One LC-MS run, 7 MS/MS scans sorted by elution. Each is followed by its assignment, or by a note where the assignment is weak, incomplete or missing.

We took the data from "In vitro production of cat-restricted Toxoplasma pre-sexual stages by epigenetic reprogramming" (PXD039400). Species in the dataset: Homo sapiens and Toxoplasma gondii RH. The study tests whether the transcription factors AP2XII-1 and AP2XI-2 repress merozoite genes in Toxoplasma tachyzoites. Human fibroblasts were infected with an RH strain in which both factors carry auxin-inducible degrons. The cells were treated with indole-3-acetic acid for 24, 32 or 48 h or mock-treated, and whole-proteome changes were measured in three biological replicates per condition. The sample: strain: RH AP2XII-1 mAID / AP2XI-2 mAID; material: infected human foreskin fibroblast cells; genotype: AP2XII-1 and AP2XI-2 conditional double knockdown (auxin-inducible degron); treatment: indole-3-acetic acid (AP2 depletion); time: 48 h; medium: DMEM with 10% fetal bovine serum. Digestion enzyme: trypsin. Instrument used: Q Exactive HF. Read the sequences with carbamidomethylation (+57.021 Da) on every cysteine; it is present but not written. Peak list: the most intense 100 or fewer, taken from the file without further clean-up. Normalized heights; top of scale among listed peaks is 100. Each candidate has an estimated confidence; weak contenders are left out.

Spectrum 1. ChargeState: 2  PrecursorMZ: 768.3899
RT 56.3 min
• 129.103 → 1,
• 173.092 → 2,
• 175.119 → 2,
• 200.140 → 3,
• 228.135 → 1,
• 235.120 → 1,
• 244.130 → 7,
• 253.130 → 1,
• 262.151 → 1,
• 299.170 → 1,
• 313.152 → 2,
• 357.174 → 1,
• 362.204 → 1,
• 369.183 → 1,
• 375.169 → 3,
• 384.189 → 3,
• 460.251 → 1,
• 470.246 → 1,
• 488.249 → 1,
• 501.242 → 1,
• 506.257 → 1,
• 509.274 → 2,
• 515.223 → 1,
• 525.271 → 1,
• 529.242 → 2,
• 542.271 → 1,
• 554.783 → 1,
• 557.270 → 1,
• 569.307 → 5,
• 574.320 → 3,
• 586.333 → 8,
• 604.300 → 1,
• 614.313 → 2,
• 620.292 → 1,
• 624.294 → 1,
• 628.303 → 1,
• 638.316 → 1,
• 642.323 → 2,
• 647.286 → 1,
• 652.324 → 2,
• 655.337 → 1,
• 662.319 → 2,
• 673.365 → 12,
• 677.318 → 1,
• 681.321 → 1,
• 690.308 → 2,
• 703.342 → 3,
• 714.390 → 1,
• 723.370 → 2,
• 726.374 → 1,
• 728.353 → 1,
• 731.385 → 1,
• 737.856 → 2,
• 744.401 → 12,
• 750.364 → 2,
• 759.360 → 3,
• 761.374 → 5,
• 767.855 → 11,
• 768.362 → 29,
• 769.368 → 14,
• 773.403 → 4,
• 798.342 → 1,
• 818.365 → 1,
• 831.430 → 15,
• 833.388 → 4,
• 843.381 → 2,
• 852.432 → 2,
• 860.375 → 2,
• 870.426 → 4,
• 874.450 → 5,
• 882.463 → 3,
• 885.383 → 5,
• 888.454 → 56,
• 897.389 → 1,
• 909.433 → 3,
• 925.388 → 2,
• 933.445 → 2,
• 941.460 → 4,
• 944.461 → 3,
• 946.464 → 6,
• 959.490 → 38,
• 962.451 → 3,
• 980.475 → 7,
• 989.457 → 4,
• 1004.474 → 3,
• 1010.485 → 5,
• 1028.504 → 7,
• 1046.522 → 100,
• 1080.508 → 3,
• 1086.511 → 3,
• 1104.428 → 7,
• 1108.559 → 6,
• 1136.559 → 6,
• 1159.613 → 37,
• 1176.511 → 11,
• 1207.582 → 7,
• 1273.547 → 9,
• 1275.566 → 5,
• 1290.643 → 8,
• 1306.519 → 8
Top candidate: TAAMLSAGSASPSGAVR with an M+2 precursor (very strong, 99%)
Formula: C62H108N20O23S; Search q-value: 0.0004
Matched peaks: 175.119 = y_1; 586.333 = y_6; 673.365 = y_7; 744.401 = y_8; 831.430 = y_9; 888.454 = y_10; 959.490 = y_11; 1046.522 = y_12; 1159.613 = y_13; 1290.643 = y_14; 173.092 = b_2; 244.130 = b_3; 375.169 = b_4; 488.249 = b_5; 703.342 = b_8; 569.307 = y_6-NH3; 1028.504 = y_12-H2O; 470.246 = b_5-H2O; 557.270 = b_6-H2O; 228.135 = internal GAV; 313.152 = internal PSGA

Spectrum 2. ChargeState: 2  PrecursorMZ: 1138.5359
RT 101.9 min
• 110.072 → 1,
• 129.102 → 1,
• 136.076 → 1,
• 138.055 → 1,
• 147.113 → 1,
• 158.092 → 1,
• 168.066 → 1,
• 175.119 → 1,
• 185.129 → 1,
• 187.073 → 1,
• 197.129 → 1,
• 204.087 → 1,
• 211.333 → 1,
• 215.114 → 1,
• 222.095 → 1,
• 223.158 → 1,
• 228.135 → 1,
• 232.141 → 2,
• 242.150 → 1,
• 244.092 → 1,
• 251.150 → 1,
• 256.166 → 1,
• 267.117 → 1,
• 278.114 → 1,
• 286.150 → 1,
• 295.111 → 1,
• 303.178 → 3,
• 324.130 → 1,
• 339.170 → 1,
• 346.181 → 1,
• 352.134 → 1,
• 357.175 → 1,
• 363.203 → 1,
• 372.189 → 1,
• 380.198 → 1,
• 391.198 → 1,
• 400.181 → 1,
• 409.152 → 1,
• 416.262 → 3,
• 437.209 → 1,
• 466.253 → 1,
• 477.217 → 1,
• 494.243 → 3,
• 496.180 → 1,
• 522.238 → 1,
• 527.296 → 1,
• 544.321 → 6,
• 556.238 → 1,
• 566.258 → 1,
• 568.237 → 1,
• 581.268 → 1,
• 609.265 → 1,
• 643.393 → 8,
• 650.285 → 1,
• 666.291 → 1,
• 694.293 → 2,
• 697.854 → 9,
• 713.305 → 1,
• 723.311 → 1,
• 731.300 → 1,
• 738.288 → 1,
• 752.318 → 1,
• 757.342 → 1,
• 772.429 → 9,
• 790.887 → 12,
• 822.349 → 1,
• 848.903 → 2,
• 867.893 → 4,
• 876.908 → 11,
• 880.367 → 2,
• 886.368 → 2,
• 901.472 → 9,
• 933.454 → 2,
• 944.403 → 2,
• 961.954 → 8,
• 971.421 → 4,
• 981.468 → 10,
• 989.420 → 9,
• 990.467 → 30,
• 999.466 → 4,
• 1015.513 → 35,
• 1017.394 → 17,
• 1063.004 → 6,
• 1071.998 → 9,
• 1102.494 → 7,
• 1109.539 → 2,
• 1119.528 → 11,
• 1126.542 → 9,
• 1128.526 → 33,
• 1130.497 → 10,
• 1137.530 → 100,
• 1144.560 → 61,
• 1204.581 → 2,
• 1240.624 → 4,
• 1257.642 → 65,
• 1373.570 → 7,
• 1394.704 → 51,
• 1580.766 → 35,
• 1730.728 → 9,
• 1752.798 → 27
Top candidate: MYGGLGDGEHLENEEVQIAGR with an M+2 precursor (very strong, 99%)
Formula: C95H148N28O35S; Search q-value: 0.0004; Protein match: Lysine--tRNA ligase (BN1205_043580, B9Q018); Protein positions: 170-190
Matched peaks: 175.119 = y_1; 232.141 = y_2; 303.178 = y_3; 416.262 = y_4; 544.321 = y_5; 643.393 = y_6; 772.429 = y_7; 901.472 = y_8; 1015.513 = y_9; 1144.560 = y_10; 1257.642 = y_11; 1394.704 = y_12; 697.854 = y_12(2+); 1580.766 = y_14; 790.887 = y_14(2+); 1752.798 = y_16; 876.908 = y_16(2+); 933.454 = y_17(2+); 961.954 = y_18(2+); 990.467 = y_19(2+); 1071.998 = y_20(2+); 295.111 = b_2; 352.134 = b_3; 409.152 = b_4; 522.238 = b_5; 694.293 = b_7; 880.367 = b_9; 1017.394 = b_10; 1130.497 = b_11; 1373.570 = b_13; 1730.728 = b_16; 158.092 = y_1-NH3; 215.114 = y_2-NH3; 286.150 = y_3-NH3; 527.296 = y_5-NH3; 1126.542 = y_10-H2O; 1240.624 = y_11-NH3; 867.893 = y_16-H2O(2+); 981.468 = y_19-H2O(2+); 1063.004 = y_20-H2O(2+); 267.117 = a_2; 494.243 = a_5; 666.291 = a_7; 989.420 = a_10; 1102.494 = a_11; 1128.526 = p-H2O(2+); 1137.530 = p(2+); 185.129 = internal IA; 187.073 = internal GE; 228.135 = internal VQ; 242.150 = internal QI; 244.092 = internal EN; 251.150 = internal HL; 278.114 = internal YGG; 324.130 = internal GEH; 357.175 = internal LEN; 391.198 = internal YGGL; 110.072 = immonium H; 136.076 = immonium Y

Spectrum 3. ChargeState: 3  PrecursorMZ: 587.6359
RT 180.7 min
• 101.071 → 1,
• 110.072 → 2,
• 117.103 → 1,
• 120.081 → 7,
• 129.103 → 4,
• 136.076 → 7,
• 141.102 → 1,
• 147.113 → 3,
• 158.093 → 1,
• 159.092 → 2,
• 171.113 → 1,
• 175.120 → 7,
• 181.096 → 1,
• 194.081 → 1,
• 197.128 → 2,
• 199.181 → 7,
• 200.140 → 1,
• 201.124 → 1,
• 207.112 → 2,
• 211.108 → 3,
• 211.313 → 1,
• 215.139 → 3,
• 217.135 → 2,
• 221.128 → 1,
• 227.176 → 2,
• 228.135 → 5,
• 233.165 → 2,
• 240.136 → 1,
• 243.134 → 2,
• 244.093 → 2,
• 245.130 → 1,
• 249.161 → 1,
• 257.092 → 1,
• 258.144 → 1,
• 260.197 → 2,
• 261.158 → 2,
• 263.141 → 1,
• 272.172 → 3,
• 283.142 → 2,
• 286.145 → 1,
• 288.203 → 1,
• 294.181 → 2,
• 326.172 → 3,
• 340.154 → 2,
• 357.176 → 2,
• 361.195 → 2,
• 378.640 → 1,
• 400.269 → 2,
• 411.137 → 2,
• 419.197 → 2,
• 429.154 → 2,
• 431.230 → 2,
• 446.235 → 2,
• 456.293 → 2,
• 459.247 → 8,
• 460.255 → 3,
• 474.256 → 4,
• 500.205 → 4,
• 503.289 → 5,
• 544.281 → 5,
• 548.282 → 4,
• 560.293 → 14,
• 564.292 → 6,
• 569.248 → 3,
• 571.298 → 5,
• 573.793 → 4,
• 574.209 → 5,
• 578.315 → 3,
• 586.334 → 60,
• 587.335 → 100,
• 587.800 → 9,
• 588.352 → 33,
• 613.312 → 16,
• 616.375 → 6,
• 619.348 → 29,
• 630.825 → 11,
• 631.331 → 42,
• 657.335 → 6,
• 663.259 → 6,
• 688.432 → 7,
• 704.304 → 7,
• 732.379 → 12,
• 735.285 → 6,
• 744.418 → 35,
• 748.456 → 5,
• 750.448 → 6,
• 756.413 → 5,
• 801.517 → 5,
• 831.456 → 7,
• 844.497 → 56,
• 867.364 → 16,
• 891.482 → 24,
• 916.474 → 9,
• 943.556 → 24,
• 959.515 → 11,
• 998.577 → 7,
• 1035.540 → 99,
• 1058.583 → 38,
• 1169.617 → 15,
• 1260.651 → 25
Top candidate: VQWSPQGSFLATFHR (very strong, 99%)
Formula: C82H117N23O21; Precursor mass error: +3.6 ppm; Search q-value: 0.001; Protein match: Eukaryotic translation initiation factor 3 subunit B (BN1205_053270, B9PYW7); Protein positions: 233-247
Matched peaks: 175.120 = y_1; 459.247 = y_3; 560.293 = y_4; 631.331 = y_5; 744.418 = y_6; 891.482 = y_7; 1035.540 = y_9; 1260.651 = y_11; 630.825 = y_11(2+); 228.135 = b_2; 158.093 = y_1-NH3; 613.312 = y_5-H2O; 573.793 = y_10-NH3(2+); 211.108 = b_2-NH3; 200.140 = a_2; 233.165 = internal FL-CO; 261.158 = internal FL; 283.142 = internal PQG; 101.071 = immonium Q; 110.072 = immonium H; 120.081 = immonium F; 159.092 = immonium W

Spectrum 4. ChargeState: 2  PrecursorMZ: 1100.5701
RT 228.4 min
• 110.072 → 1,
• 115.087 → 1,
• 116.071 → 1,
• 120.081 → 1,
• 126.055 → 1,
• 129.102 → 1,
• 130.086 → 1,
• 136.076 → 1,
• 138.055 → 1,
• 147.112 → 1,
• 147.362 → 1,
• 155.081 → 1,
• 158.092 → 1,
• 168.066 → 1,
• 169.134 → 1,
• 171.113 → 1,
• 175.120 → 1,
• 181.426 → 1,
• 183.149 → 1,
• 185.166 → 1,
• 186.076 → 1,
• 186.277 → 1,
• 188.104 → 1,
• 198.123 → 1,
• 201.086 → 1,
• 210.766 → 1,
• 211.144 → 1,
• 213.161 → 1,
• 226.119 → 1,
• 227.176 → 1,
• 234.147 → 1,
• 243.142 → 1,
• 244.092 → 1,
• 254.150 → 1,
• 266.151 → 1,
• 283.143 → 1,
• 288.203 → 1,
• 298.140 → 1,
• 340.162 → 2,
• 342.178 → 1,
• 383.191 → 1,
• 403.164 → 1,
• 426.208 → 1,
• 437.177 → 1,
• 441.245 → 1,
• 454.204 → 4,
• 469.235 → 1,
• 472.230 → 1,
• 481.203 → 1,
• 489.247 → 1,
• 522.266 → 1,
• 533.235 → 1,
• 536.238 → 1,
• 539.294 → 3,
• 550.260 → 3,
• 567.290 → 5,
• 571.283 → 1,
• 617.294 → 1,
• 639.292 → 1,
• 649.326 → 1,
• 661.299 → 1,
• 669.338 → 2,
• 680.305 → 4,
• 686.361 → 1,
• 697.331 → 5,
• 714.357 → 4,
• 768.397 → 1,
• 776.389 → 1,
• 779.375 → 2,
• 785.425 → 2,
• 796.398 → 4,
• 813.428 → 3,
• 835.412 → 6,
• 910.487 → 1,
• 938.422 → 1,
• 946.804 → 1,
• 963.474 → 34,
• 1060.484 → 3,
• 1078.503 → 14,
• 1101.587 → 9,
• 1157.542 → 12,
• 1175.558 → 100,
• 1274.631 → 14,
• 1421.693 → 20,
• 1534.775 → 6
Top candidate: LVPQNNLFVPN[+0.9840]GAPVGEMFR (strong, 90%)
Formula: C100H154N26O28S; Precursor mass error: +5.0 ppm; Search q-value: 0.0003
Matched peaks: 175.120 = y_1; 639.292 = y_5; 835.412 = y_7; 963.474 = y_9; 1078.503 = y_10; 1175.558 = y_11; 1274.631 = y_12; 1421.693 = y_13; 1534.775 = y_14; 213.161 = b_2; 158.092 = y_1-NH3; 1060.484 = y_10-H2O; 1157.542 = y_11-H2O; 649.326 = b_6-NH3; 185.166 = a_2; 198.123 = internal PQ-CO; 226.119 = internal PQ; 244.092 = internal N[+0.9840]GA; 254.150 = internal PVG; 340.162 = internal PQN; 342.178 = internal NNL; 383.191 = internal PVGE; 454.204 = internal PQNN; 489.247 = internal NNLF; 567.290 = internal PQNNL; 661.299 = internal PVGEMF; 714.357 = internal PQNNLF; 120.081 = immonium F

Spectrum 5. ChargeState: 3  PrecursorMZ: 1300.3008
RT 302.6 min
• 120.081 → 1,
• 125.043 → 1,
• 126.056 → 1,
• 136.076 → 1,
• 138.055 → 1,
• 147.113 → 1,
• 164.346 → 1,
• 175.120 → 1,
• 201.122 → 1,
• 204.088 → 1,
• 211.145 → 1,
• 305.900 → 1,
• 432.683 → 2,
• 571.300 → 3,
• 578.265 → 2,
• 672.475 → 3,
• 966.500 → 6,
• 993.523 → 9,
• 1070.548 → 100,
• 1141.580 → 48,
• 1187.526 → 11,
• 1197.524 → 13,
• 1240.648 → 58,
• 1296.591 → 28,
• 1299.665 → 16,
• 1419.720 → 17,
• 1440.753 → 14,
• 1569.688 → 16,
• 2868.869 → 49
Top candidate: SSFEFRNEEAVGQSELASLASSMTVVAPEGEALEVAR with an M+1 precursor (weak, 50%); else SSFEFRNEEAVGQ[+0.9840]SELASLASSMTVVAPEGEALEVAR (very weak, 10%)
Matched peaks under the best match: 175.120 = y_1; 1070.548 = y_10; 1141.580 = y_11; 571.300 = y_11(2+); 1240.648 = y_12; 1440.753 = y_14; 1197.524 = b_10; 1296.591 = b_11; 201.122 = internal SL; 120.081 = immonium F

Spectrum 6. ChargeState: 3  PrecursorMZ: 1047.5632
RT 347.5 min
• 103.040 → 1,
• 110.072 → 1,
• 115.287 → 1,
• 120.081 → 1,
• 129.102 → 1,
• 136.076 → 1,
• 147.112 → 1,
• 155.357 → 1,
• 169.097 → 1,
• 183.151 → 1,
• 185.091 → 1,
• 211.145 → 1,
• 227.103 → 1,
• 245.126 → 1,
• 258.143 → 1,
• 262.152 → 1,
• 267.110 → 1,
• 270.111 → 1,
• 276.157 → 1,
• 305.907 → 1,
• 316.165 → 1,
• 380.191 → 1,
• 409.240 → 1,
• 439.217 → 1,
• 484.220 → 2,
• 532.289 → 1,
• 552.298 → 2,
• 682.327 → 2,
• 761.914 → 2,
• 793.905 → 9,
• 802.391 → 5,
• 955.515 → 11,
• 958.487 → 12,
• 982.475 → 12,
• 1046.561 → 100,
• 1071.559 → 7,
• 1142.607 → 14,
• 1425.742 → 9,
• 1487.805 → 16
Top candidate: LPAFPTSVAALAFNPSGNQLAIGVSYLYEK with an M+2 precursor (strong, 85%)
Formula: C147H224N34O42; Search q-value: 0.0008; Protein match: Mitotic checkpoint protein BUB3, putative (BN1205_006410, B9PQ50); Protein positions: 275-304
Matched peaks: 147.112 = y_1; 276.157 = y_2; 439.217 = y_3; 552.298 = y_4; 802.391 = y_6; 958.487 = y_8; 1071.559 = y_9; 1142.607 = y_10; 211.145 = b_2; 955.515 = b_10; 129.102 = y_1-H2O; 258.143 = y_2-H2O; 183.151 = a_2; 169.097 = internal PA; 185.091 = internal PS; 245.126 = internal FP; 316.165 = internal PAF; 120.081 = immonium F; 136.076 = immonium Y

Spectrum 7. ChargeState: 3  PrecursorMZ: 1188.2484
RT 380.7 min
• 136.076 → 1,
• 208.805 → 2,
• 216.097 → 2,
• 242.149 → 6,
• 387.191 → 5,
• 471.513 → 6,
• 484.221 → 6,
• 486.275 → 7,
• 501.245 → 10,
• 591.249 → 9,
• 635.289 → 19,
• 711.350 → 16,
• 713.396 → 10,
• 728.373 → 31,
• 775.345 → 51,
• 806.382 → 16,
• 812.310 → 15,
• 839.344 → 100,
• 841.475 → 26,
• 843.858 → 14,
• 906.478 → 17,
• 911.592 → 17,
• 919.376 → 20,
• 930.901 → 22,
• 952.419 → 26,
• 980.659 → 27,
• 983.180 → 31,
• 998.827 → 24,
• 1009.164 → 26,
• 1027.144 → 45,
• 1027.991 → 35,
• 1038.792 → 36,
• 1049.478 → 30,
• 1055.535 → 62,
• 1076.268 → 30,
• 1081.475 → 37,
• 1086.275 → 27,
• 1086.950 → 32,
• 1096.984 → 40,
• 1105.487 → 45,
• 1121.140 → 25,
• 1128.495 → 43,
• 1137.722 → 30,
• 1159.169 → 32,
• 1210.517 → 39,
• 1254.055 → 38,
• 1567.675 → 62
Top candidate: LQVQCVILDDVVNTNALVDEIEEIGM[+15.9949]TEEEK with an M+1 precursor (moderate, 80%); else LQVQCVILDDVVNTN[+0.9840]ALVDEIEEIGM[+15.9949]TEEEK (very weak, 5%)
Protein match: EF-1 guanine nucleotide exchange domain-containing protein (BN1205_070700, B9PQK6); Protein positions: 123-153
Matched peaks under the best match: 635.289 = y_5; 839.344 = y_7; 952.419 = y_8; 1081.475 = y_9; 1210.517 = y_10; 1567.675 = y_13; 242.149 = b_2; 728.373 = b_6; 841.475 = b_7; 387.191 = y_3-H2O; 775.345 = y_13-H2O(2+); 711.350 = b_6-NH3; 486.275 = internal CVIL